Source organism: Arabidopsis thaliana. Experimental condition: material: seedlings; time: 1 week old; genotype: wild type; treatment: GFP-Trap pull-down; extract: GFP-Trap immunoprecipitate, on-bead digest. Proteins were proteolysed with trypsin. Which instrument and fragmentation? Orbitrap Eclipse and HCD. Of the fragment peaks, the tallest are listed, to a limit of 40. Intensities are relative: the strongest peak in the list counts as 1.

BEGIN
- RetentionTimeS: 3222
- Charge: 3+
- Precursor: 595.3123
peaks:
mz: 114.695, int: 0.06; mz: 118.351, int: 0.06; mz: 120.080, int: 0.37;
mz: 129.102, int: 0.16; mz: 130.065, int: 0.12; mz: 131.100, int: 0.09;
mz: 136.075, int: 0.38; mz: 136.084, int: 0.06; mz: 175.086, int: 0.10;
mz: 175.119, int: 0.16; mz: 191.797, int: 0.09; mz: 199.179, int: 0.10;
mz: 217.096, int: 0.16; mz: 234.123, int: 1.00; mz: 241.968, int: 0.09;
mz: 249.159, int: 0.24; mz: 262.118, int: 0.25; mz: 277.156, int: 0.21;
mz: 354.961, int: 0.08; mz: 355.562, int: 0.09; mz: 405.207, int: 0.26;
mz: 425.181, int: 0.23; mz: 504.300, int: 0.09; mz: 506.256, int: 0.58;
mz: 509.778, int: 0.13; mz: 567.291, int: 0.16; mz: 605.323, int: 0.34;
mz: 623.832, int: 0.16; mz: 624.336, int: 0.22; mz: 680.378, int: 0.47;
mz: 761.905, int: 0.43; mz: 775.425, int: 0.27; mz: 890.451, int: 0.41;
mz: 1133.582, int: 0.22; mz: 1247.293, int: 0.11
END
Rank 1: NFYLIDKDGLVTTER
Match confidence: very strong
Alternative assignments: none close
Chemical formula: C80H126N20O26
Precursor error: -0.1 ppm
Bonds covered: 11 of 14
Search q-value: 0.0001
Measured neutral mass: 1782.915 Da
Order not shown by the fragments: N1-F2, G9-L10, T13-E14
Peak identities:
y1: 175.119
y3: 405.207
y4: 506.256
y5: 605.323
y7: 775.425
y8: 890.451
y9^2: 509.778
y10: 1133.582
y10^2: 567.291
y11^2: 623.832
y12^2: 680.378
y13^2: 761.905
b2: 262.118
b3: 425.181
a2: 234.123
YL-28 internal: 249.159
YL internal: 277.156
immonium F: 120.080
immonium Y: 136.075
y11^2 13C: 624.336